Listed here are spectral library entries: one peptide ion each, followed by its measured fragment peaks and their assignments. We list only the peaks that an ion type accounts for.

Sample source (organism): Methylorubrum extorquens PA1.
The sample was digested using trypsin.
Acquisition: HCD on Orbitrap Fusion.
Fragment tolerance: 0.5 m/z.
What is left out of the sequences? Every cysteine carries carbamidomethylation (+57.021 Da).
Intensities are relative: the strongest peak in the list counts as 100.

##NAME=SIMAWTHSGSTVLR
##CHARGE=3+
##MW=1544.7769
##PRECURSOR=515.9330
mz;norm. int.;annotation
159.10;12.01;imm W
173.15;100.00;a2
175.18;10.02;y1
201.14;20.19;b2
332.17;2.93;b3
419.78;9.48;y8-H2O++
428.80;18.19;y8++
470.36;10.99;y4-H2O or y9-H2O++
479.26;15.59;y9++
488.29;2.84;y4
572.44;20.25;y10++
575.45;2.34;y5
607.84;21.31;y11++
632.44;17.66;y6
633.41;2.68;y6 13C
664.43;9.00;y12-H2O++
673.48;73.00;y12++
719.48;30.15;y7
720.41;9.76;y7 13C
838.52;2.26;y8-H2O
856.51;19.43;y8
857.49;7.18;y8 13C
957.54;12.98;y9
958.54;5.05;y9 13C
1143.67;3.18;y10
$$$$
Probability: 99%

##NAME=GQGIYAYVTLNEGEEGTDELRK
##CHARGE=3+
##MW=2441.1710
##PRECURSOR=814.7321
mz;norm. int.;annotation
129.11;22.28;y1-H2O
136.10;23.73;imm Y
169.12;34.20;b2-NH3
186.02;60.79;b2
226.08;13.16;b3-NH3
243.08;64.84;b3
303.13;8.81;y2
328.18;26.42;a4
339.16;7.73;b4-NH3
416.34;9.11;y3
459.67;9.23;y12+++
474.36;13.54;y8++
545.34;15.03;y4
689.00;12.95;y12++
796.23;41.16;y14++
818.49;18.69;y7
845.70;41.04;y15++
927.33;66.94;y16++
947.53;11.36;y8
962.91;73.97;y17++
1044.33;100.00;y18++
1129.31;45.46;y20++
1133.57;22.20;y10
1376.66;12.38;y12
1377.71;11.91;y12 13C
1590.91;9.23;y14
$$$$
Probability: 99%

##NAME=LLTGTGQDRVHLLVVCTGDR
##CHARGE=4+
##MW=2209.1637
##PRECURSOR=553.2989
mz;norm. int.;annotation
175.06;14.92;y1
199.14;86.18;a2
227.21;34.30;b2
448.36;26.42;y4
589.95;98.88;b11++
608.34;50.63;y5
609.26;20.69;y5 13C
662.39;100.00;y18+++
707.36;64.36;y6
708.32;23.68;y6 13C
806.45;49.51;y7
807.42;22.07;y7 13C
863.30;27.29;y15++
913.81;12.32;y16++
919.54;42.65;y8
920.63;18.30;y8 13C
942.29;21.34;y17++
$$$$
Probability: 99%

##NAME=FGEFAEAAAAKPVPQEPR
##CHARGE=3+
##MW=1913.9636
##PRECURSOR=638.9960
mz;norm. int.;annotation
120.20;62.60;imm F
177.07;19.49;a2
272.17;23.85;y2
316.16;11.19;b3-H2O
334.23;34.72;b3
582.60;19.20;y11++
590.30;11.32;y17+++
618.10;64.60;y12++
626.36;27.71;y5
718.15;53.42;y14++
791.67;48.90;y15++
822.54;83.69;y7
884.85;100.00;y17++
950.63;13.66;y8
$$$$
Probability: 99%